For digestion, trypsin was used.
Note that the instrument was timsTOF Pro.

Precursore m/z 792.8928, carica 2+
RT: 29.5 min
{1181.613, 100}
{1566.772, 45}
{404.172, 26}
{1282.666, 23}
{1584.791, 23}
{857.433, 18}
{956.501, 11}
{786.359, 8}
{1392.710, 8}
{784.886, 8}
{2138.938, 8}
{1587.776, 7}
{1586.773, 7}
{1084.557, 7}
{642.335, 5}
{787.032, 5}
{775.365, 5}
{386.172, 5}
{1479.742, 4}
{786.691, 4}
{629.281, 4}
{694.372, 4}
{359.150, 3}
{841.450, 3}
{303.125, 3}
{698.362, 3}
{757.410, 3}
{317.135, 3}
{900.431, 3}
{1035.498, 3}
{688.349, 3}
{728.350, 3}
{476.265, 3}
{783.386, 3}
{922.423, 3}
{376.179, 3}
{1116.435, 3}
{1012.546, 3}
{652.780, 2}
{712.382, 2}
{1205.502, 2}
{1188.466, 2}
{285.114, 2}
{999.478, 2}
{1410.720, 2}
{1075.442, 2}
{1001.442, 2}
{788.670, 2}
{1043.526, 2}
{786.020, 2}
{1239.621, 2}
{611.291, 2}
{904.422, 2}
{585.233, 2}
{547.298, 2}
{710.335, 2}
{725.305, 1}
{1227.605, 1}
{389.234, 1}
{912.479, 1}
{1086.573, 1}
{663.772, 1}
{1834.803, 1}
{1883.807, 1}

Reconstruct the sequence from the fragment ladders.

The precursor, m/z 792.8928 with charge state 2+, has neutral mass 1583.771 Da.

y series from the C-terminal end, starting value H2O + H+ (19.018):
y 389.234: +370.216 = a gap (residues unknown)
y 476.265: +87.031 = S
y 547.298: +71.033 = A
y 694.372: +147.074 = F
y 857.433: +163.061 = Y
y 956.501: +99.068 = V
y 1084.557: +128.056 = a gap that may be Q, or A + G (this step gives no order)
y 1181.613: +97.056 = P
y 1282.666: +101.053 = T
y 1410.720: +128.054 = Q
Subtract the last y ion from the whole peptide (MH+): 174.06 = maybe S + S

b ladder from the N-terminus, baseline proton = 1.007:
b 303.125: +302.118 = a gap (residues unknown)
b 404.172: +101.047 = T
b 629.281: +225.109 = a gap that may be P + Q (this step gives no order)
b 728.350: +99.069 = V

Sequence with mass gaps: [gap 174.06]QTP[gap 128.056]VYFAS[gap 370.216].

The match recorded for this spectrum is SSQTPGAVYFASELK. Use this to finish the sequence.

174.06: SS, 174.064 by calculation
128.056: GA, 128.059 by calculation
370.216: ELK, 370.222 by calculation
Whole peptide: calculated 1583.783 Da, measured 1583.771.

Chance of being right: 99%
Peak identities: 1181.613: y11, 404.172: b4, 1282.666: y12, 857.433: y7, 956.501: y8, 1392.710: y13-H2O, 1084.557: y10, 386.172: b4-H2O, 1479.742: y14-H2O, 629.281: b7, 694.372: y6, 303.125: b3, 728.350: b8, 476.265: y4, 376.179: a4, 285.114: b3-H2O, 1410.720: y13, 547.298: y5, 710.335: b8-H2O, 389.234: y3